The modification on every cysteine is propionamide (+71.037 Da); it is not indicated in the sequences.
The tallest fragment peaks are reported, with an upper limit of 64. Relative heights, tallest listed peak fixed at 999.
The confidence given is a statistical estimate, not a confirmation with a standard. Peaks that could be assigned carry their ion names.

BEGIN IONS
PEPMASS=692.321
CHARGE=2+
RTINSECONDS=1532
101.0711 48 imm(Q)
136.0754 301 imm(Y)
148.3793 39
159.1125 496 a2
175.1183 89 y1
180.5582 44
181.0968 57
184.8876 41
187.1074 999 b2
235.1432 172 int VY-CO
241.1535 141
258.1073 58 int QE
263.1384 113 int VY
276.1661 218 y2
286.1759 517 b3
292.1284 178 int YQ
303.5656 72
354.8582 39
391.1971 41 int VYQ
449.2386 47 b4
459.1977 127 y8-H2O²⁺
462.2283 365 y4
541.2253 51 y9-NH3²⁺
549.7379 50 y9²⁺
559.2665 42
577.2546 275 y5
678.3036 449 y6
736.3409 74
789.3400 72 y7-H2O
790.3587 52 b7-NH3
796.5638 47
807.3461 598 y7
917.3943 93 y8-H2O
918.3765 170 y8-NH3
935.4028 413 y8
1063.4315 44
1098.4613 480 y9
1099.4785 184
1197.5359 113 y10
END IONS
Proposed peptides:
* SVVYQETN[+0.9840]GETR | 99%
Monoisotopic mass: 1382.6314 Da; Intensity explained: 89%; Backbone bonds with an ion: 9 of 11; From protein: Phosphoribosyl pyrophosphate synthase-associated protein 1 (PRPSAP1, Q08DW2); Taxon: Bos taurus; Observed mass: 1382.627 Da

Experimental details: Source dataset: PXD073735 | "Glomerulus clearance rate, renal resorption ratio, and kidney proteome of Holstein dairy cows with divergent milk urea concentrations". The origin of the sample is Bos taurus. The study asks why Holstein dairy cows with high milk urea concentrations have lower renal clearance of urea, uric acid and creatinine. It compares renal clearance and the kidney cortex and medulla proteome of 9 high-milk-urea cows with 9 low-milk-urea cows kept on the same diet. Sample details: strain: German Holstein; material: kidney cortex and medulla; medium: total mixed ration, 15% crude protein. For digestion, trypsin was used. Source instrument: Q Exactive HF.